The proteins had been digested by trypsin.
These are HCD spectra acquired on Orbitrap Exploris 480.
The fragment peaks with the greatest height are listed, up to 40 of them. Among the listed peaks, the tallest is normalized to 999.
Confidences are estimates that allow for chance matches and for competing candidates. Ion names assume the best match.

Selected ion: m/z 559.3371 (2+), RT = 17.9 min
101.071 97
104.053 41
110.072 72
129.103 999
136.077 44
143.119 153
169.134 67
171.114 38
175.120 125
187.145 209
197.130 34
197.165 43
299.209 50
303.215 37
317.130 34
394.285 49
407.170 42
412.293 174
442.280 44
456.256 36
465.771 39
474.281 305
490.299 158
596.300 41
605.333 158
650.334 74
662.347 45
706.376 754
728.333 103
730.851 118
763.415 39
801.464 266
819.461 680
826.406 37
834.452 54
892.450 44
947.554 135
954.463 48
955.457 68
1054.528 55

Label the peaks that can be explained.
175.12: y1+ +R | 490.30: y4+ +TTL | 605.33: y5+ +D | 706.38: y6+ +T | 819.46: y7+ +I | 947.55: y8+ +K | 474.28: y8++ | 171.11: b2+ +GL | 299.21: b3+ +K | 412.29: b4+ +I | 465.77: y8-NH3++ | 394.29: b4-H2O+ | 143.12: a2+

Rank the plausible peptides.
GLKITDTTLR
Assignment confidence: 99%